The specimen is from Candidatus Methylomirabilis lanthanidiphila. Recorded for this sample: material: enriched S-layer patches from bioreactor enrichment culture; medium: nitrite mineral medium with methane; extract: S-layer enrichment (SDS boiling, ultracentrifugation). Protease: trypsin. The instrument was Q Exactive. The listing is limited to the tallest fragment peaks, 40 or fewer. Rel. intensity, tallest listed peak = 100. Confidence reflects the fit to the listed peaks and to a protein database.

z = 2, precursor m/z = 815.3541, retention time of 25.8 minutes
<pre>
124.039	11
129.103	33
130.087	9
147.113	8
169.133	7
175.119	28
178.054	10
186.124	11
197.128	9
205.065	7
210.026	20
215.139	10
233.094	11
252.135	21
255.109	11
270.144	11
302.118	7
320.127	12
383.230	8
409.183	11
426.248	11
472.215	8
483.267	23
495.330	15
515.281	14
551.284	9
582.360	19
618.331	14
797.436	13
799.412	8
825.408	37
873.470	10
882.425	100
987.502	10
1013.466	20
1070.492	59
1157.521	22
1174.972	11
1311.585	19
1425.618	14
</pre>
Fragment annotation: y(1) = 175.119, b(2) = 205.065, int PGP = 252.135, b(4)-CH4SO = 255.109, b(6)-CH4SO = 409.183, y(4) = 426.248, y(5) = 483.267, y(9) = 825.408, y(10) = 882.425, y(11) = 1013.466, y(12) = 1070.492, y(13) = 1157.521, y(15) = 1311.585, y(17) = 1425.618
Putative IDs: {"GM(+15.99)GGPGSGMGPGGMGPGPR": "secure"}
Calculated monoisotopic mass: 1628.6858 Da | Precursor mass error: +4.8 ppm | Share of listed intensity explained: 55% | Cleavages seen: 10 of 18 | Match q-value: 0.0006 | From protein: Uncharacterized protein (MELA_02351, A0A564ZM73) | Residues: 108-126 | Precursor neutral mass: 1628.694 Da